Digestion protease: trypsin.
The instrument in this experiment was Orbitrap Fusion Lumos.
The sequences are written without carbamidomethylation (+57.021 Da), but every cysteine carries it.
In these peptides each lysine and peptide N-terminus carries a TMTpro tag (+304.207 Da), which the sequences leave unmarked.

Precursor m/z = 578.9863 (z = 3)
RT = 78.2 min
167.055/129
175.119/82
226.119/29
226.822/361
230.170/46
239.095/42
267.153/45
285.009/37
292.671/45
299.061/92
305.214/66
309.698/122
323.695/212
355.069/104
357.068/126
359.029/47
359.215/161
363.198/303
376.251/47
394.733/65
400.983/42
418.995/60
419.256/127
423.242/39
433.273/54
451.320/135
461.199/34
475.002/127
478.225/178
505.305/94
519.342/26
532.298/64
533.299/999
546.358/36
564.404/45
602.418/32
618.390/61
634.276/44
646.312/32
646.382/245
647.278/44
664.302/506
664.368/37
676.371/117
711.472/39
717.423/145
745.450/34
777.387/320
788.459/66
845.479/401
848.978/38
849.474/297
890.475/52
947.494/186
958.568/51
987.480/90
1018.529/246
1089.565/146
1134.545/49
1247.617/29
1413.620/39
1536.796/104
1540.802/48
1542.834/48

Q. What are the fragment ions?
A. 175.119 is y1, 363.198 is y3, 478.225 is y4, 664.302 is y5, 777.387 is y6, 890.475 is y7, 947.494 is y8, 1018.529 is y9, 1089.565 is y10, 419.256 is b1, 533.299 is b2, 646.382 is b3, 717.423 is b4, 788.459 is b5, 845.479 is b6, 958.568 is b7, 461.199 is y4-NH3, 647.278 is y5-NH3, 1542.834 is b12-H2O, 505.305 is a2, 618.390 is a3, 305.214 is tag ion

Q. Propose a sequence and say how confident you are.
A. NNIAAGLIWDTSR (firm)

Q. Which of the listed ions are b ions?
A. b1, b2, b3, b4, b5, b6 and b7.

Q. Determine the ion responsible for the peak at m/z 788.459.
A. That peak, m/z 788.459, is b5: the first 5 residues (NNIAA), charge 1+.

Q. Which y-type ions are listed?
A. y1, y3, y4, y5, y6, y7, y8, y9 and y10.

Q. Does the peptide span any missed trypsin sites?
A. Missed sites: 0.